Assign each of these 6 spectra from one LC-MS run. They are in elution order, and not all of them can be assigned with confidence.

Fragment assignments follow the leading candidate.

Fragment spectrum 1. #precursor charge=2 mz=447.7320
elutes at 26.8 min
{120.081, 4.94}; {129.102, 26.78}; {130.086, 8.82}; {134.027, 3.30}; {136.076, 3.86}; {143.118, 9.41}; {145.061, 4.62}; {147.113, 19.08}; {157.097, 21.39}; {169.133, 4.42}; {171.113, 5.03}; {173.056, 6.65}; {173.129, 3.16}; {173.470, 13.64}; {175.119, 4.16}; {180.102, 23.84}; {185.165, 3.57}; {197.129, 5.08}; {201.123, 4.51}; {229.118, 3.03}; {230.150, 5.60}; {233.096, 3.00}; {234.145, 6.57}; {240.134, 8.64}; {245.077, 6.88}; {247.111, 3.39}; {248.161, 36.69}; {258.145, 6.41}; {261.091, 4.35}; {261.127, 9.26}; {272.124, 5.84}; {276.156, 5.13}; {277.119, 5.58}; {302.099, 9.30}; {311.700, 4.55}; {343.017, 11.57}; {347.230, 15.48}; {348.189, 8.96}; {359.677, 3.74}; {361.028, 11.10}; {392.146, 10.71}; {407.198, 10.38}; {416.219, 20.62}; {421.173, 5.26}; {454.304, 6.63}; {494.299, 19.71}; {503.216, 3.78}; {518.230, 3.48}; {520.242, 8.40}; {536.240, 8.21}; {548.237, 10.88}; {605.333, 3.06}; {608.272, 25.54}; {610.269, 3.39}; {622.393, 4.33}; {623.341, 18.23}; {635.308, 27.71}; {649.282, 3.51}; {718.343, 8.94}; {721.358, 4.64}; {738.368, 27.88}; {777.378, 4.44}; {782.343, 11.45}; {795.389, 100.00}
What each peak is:
| m/z | ion |
|---|---|
| 147.113 | y1 +K |
| 248.161 | y2 +T |
| 347.230 | y3 +V |
| 494.299 | y4 +F |
| 623.341 | y5 +E |
| 738.368 | y6 +N(+0.98) |
| 795.389 | y7 +G |
| 157.097 | b2 +VG |
| 272.124 | b3 +N(+0.98) |
| 548.237 | b5 +EF |
| 130.086 | y1-NH3 |
| 230.150 | y2-H2O |
| 605.333 | y5-H2O |
| 777.378 | y7-H2O |
| 129.102 | a2 |
| 520.242 | a5 |
| 145.061 | int. GN(+0.98)-CO |
| 173.056 | int. GN(+0.98) |
| 173.129 | int. VT-CO |
| 201.123 | int. VT |
| 245.077 | int. N(+0.98)E |
| 277.119 | int. EF |
| 302.099 | int. GN(+0.98)E |
| 392.146 | int. N(+0.98)EF |
| 120.081 | imm. F |
Leading candidate: VGN(+0.98)EFVTK
Certainty: 0.99

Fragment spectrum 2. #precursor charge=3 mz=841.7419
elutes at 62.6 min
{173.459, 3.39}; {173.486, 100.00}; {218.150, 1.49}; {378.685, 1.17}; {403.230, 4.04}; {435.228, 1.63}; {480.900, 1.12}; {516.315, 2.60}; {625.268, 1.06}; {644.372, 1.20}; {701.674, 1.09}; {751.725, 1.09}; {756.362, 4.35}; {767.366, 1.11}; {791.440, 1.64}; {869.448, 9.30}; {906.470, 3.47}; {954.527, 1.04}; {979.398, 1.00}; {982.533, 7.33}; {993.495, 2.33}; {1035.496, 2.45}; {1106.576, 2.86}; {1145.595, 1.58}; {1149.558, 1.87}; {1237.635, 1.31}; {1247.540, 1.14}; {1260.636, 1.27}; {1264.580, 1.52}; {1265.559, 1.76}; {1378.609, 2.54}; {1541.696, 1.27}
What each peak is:
| m/z | ion |
|---|---|
| 218.150 | y2 +AK |
| 403.230 | y4 +GQ |
| 516.315 | y5 +I |
| 644.372 | y6 +Q |
| 791.440 | y7 +F |
| 906.470 | y8 +D |
| 1149.558 | y10 +NE |
| 1264.580 | y11 +N(+0.98) |
| 1541.696 | y13 +YN |
| 756.362 | b7 |
| 378.685 | b7++ |
| 869.448 | b8 +I |
| 435.228 | b8++ |
| 982.533 | b9 +I |
| 1145.595 | b10 +Y |
Leading candidate: TSRPENAIIYNN(+0.98)NEDFQIGQAK
Certainty: 0.65
Other possibilities: TSRPENAIIYN(+0.98)NNEDFQIGQAK (0.20); TSRPENAIIYNNN(+0.98)EDFQIGQAK (0.10)
Same sequence; the site is what is uncertain.

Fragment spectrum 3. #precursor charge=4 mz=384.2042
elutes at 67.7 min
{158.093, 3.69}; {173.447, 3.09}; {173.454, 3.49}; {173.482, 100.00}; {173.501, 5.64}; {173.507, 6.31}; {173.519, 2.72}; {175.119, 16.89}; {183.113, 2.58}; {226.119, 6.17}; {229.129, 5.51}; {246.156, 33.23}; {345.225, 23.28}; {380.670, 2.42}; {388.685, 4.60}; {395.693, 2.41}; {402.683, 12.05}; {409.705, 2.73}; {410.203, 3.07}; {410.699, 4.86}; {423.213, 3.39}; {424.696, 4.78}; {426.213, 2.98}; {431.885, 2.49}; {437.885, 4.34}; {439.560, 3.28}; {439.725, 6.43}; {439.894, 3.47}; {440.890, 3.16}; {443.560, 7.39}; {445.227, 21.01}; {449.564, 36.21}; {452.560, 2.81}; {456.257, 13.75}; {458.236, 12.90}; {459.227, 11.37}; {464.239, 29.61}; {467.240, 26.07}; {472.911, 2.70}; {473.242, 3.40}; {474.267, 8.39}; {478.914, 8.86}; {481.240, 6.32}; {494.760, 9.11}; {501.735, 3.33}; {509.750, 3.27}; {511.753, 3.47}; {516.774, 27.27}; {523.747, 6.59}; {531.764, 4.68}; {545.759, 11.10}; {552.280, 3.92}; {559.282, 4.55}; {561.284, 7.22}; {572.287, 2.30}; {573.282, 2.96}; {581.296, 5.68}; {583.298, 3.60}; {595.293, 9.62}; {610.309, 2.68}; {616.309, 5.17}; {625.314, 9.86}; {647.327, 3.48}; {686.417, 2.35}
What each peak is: no assignments
Leading candidate: no confident match

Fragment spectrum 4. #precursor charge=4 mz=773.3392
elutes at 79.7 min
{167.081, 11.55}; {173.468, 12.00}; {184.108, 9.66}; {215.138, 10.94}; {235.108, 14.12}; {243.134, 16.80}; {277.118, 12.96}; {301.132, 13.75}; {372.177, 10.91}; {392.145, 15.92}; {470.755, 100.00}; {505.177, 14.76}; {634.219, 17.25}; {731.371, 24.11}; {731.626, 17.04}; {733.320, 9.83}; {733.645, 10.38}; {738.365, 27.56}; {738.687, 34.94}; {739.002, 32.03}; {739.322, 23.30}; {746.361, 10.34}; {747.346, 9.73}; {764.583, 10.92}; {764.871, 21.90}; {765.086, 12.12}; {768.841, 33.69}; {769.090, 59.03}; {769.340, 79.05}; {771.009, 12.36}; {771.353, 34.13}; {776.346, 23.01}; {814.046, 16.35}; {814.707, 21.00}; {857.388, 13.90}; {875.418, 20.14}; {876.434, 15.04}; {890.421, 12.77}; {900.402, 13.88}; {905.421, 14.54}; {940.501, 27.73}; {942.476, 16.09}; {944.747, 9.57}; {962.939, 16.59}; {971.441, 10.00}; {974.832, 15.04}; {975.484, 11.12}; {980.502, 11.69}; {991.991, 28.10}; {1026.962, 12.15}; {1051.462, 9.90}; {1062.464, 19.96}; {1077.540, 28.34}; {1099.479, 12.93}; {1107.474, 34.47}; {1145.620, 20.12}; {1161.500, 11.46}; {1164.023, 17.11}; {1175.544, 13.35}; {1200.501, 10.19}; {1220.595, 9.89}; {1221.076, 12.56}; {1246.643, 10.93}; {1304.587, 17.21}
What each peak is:
| m/z | ion |
|---|---|
| 771.353 | y6 |
| 900.402 | y7 +E |
| 971.441 | y8 +A |
| 1200.501 | y10 +DN |
| 905.421 | y16++ |
| 962.939 | y17++ +N(+0.98) |
| 1026.962 | y18++ +Q |
| 1107.474 | y19++ +C(+58.01) |
| 1164.023 | y20++ +L |
| 776.346 | y20+++ |
| 814.046 | y21+++ +L |
| 505.177 | b4-NH3 |
| 634.219 | b5-NH3 |
| 1051.462 | b18-H2O++ |
| 768.841 | p-H2O++++ |
| 769.090 | p-NH3++++ |
| 392.145 | int. DFE |
| 769.340 | p-NH3++++ iso1 |
Leading candidate: QMDFELLC(+58.01)QN(+0.98)GAREPVDNAENC(+58.01)HLAR
Certainty: 0.90

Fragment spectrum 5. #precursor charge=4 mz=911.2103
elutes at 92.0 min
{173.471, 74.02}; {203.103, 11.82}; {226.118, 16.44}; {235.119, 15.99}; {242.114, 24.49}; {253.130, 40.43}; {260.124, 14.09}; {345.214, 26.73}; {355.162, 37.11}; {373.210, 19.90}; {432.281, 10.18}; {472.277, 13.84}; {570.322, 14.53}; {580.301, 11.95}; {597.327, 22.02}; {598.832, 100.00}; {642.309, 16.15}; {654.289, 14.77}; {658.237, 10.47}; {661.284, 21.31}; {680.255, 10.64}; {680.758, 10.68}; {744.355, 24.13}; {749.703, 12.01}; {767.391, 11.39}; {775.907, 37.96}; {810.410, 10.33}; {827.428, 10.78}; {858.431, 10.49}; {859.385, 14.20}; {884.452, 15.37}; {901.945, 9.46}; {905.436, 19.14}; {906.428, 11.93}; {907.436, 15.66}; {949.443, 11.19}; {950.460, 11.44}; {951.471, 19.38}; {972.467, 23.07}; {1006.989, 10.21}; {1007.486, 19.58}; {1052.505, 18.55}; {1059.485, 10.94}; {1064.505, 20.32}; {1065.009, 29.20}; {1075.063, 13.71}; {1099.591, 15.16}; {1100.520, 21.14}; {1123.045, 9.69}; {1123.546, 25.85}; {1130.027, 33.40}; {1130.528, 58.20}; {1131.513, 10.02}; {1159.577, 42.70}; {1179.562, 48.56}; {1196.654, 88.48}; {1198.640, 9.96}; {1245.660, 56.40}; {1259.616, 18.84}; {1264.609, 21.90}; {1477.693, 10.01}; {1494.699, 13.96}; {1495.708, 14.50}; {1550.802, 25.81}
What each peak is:
| m/z | ion |
|---|---|
| 432.281 | y4 |
| 1099.591 | y10 |
| 1196.654 | y11 +P |
| 598.832 | y11++ |
| 1550.802 | y14 +PQE |
| 775.907 | y14++ |
| 570.322 | b6 |
| 827.428 | b9 +AGE |
| 884.452 | b10 +G |
| 1264.609 | b14 |
| 1494.699 | b16 +TE |
| 767.391 | y14-NH3++ |
| 810.410 | b9-NH3 |
| 1477.693 | b16-NH3 |
| 355.162 | int. EPQ |
| 597.327 | int. PVTVAE |
| 1495.708 | b16 iso1 |
Leading candidate: VSAVNVAGEGPPGETEPVTVAEPQEPPNVELDVSVK with an M+1 precursor
Certainty: 0.90

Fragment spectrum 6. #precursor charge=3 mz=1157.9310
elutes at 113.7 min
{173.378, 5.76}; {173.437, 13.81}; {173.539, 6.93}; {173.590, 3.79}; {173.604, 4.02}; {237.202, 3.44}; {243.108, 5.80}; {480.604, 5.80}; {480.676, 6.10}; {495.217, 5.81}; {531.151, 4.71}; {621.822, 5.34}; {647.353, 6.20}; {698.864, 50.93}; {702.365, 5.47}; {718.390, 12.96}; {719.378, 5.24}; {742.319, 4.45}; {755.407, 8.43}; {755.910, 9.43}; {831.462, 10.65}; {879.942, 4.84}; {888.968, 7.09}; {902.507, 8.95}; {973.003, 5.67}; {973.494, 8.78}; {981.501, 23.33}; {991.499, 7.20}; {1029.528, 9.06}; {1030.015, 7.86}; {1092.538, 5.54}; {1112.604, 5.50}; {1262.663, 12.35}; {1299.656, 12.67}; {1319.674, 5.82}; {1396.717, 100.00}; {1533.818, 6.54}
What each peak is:
| m/z | ion |
|---|---|
| 647.353 | y7 |
| 718.390 | y8 +A |
| 831.462 | y9 +I |
| 902.507 | y10 +A |
| 621.822 | y13++ +PQD |
| 1299.656 | y14 +G |
| 1396.717 | y15 +P |
| 698.864 | y15++ |
| 755.407 | y16++ +L |
| 991.499 | b10 |
| 1092.538 | b11 +T |
| 1262.663 | b13 +GL |
| 1319.674 | b14 +G |
| 1533.818 | b16 +TI |
| 981.501 | b19++ +QNW |
| 973.494 | b10-H2O |
| 879.942 | b18-NH3++ |
| 1029.528 | b20-NH3++ |
| 243.108 | int. QN |
| 495.217 | int. PGPQD |
| 755.910 | y16++ iso1 |
Leading candidate: VGNLAHGDVQTGLGTIQNWLPGPQDAIAGGLASSR with an M+1 precursor
Certainty: 0.90

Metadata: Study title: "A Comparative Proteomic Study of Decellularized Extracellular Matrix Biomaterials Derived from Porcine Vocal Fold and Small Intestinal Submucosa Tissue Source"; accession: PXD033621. This sample is of Sus scrofa origin. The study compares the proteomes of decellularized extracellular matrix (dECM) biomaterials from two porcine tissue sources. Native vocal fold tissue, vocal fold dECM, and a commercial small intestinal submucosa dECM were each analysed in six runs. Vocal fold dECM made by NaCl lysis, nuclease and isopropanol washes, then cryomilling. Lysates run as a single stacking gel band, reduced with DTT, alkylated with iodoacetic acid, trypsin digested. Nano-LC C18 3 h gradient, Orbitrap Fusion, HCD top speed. The sample: material: vocal fold; treatment: native (not decellularized). The proteins had been digested by trypsin. The instrument used was Orbitrap Fusion.